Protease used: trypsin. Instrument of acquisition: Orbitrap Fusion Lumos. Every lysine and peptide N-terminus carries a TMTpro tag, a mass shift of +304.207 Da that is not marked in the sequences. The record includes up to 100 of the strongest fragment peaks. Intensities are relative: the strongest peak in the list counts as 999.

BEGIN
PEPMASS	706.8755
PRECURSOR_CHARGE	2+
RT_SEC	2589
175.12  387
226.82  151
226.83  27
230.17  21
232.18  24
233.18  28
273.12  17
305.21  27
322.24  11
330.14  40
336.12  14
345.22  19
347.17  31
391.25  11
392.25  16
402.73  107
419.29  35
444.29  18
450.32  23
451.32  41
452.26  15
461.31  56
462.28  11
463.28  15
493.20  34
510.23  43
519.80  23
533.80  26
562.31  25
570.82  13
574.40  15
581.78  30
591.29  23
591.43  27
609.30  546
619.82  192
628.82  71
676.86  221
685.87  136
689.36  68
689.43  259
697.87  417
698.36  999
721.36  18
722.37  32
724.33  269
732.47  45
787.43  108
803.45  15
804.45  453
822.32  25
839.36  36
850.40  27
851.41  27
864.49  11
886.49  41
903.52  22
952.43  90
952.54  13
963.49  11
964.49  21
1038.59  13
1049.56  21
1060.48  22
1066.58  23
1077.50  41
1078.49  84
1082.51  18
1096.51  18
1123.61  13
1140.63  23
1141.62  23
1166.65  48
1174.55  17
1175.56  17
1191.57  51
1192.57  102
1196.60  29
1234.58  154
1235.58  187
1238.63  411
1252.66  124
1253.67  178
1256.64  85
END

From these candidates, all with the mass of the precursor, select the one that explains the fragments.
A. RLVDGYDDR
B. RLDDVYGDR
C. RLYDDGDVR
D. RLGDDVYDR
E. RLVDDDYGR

Pick B, RLDDVYGDR. Matched b and y ions stand at 9 for A, 20 for B, 7 for C, 9 for D and 10 for E.

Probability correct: 0.99
Assignments: 175.12 (y1); 347.17 (y3); 510.23 (y4); 609.30 (y5); 724.33 (y6); 839.36 (y7); 952.43 (y8); 461.31 (b1); 574.40 (b2); 689.43 (b3); 804.45 (b4); 402.73 (b4(2+)); 903.52 (b5); 452.26 (b5(2+)); 1066.58 (b6); 533.80 (b6(2+)); 1123.61 (b7); 562.31 (b7(2+)); 1238.63 (b8); 619.82 (b8(2+)); 273.12 (y2-17); 330.14 (y3-17); 493.20 (y4-17); 591.29 (y5-18); 822.32 (y7-17); 787.43 (b4-17); 886.49 (b5-17); 1049.56 (b6-17); 1038.59 (a6); 697.87 (parent-18(2+)); 698.36 (parent-17(2+)); 336.12 (YGD internal); 305.21 (intact tag)